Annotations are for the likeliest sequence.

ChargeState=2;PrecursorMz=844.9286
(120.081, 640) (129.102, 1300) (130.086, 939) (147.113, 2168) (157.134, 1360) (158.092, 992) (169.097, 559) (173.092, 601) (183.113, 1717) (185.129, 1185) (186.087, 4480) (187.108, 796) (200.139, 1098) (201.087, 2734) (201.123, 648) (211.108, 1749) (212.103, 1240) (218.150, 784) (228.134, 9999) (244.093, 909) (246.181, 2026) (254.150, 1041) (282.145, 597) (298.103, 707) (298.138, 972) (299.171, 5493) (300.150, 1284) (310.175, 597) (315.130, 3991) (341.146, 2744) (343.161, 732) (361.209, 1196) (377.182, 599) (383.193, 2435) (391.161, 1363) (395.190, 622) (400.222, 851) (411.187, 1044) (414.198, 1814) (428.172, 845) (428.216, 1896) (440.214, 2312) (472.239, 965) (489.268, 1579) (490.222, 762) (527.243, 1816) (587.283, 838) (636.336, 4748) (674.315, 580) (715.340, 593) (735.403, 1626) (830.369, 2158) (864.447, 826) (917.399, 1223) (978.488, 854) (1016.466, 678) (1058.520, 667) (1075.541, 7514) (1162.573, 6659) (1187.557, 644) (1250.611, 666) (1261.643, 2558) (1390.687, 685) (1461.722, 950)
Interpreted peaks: y1 147.113; y2 246.181; y3 361.209; y4 489.268; y5 636.336; y6 735.403; y7 864.447; y8 978.488; y9 1075.541; y10 1162.573; y11 1261.643; y12 1390.687; y13 1461.722; b2 228.134; b3 299.171; b4 428.216; y1-H2O 129.102; y1-NH3 130.086; y4-NH3 472.239; y9-NH3 1058.520; b2-NH3 211.108; b3-NH3 282.145; b4-NH3 411.187; a2 200.139; a4 400.222; int NA-CO 158.092; int VS-H2O 169.097; int AE-CO 173.092; int NA 186.087; int VS 187.108; int AE 201.087; int PN 212.103; int NE 244.093; int NAE 315.130; int PNE 341.146; int NEV 343.161; int FQD 391.161; int NAEV 414.198; int PNEV 440.214; int PNEVF 587.283; int PNEVFQ 715.340; Imm-F 120.081
Best match: INAEVSPNEVFQDVK
Estimated confidence: 0.99
Could also be: none
Modifications: none; Molecular formula: C74H117N19O26; Precursor mass error: +0.6 ppm; Explained intensity: 79%; Precursor neutral mass: 1687.843 Da

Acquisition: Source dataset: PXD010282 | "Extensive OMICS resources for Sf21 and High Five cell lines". Species in the dataset: Spodoptera frugiperda and Trichoplusia ni. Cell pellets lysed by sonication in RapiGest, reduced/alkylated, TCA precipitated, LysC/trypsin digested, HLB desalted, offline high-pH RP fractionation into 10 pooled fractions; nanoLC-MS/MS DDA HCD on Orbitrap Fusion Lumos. Sample details: strain: Sf21; material: cells; extract: tryptic peptides, high pH reversed-phase prefractionated; method: MaxQuant Andromeda peak list, HCD FTMS. Protein cleavage by trypsin. Charge deconvolution was applied to those fragments whose charge was readable.